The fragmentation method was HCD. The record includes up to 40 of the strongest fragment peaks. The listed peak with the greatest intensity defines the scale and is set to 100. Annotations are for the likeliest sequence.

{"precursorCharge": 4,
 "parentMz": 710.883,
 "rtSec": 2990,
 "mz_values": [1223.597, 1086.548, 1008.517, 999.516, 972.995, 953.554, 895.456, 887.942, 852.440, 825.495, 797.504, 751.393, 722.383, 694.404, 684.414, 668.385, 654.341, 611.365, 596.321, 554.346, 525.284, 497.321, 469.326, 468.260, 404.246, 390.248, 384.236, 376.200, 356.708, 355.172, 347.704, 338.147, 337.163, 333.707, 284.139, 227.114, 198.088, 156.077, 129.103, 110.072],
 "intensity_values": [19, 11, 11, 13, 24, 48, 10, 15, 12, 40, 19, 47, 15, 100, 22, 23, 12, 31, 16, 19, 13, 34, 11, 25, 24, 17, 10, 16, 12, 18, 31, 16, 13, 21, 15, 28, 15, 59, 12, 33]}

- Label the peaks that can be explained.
  110.072	imm H
156.077	y1
227.114	y2
284.139	internal PW
337.163	y3-H2O
338.147	y3-NH3
347.704	b8-H2O^2
355.172	y3
356.708	b8^2
376.200	y6^2
384.236	b4
404.246	b9-H2O^2
468.260	y4
469.326	a5
497.321	b5
525.284	internal PWIQ
554.346	b6
596.321	internal PWIQA
611.365	b7
654.341	y5
694.404	b8-H2O
751.393	y6
797.504	a9
825.495	b9
852.440	y7
887.942	y15^2
953.554	b11
972.995	y17^2
999.516	y8
1008.517	y18^2
1086.548	y9
1223.597	y10

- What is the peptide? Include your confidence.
  RVAGLGGTLAGLSVEHVHSFTPWIQAH
How sure: confident, 99%

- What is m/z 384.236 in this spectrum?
  mz=384.236; ion=b4; description=the first 4 residues (RVAG), charge 1+